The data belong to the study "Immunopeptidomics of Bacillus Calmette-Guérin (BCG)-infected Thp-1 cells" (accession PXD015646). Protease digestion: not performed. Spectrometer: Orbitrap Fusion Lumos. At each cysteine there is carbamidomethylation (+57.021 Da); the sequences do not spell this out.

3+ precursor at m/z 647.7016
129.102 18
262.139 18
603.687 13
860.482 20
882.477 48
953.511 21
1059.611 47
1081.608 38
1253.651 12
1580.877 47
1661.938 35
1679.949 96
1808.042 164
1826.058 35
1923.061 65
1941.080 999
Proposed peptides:
- PKRKAEGDAKGDKAKVKD [0.90]
Formula: C82H145N27O27
Precursor mass error: +1.4 ppm
Bond coverage: 7 of 17
Measured neutral mass: 1940.083 Da
Order not shown by the fragments: P1-D8, G11-D12, K13-K15
Peaks accounted for: 262.139 -> y2, 860.482 -> y8, 882.477 -> b8, 953.511 -> b9, 1059.611 -> y10, 1081.608 -> b10, 1253.651 -> b12, 1580.877 -> b15, 1661.938 -> b16-H2O, 1679.949 -> b16, 1808.042 -> b17, 1941.080 -> p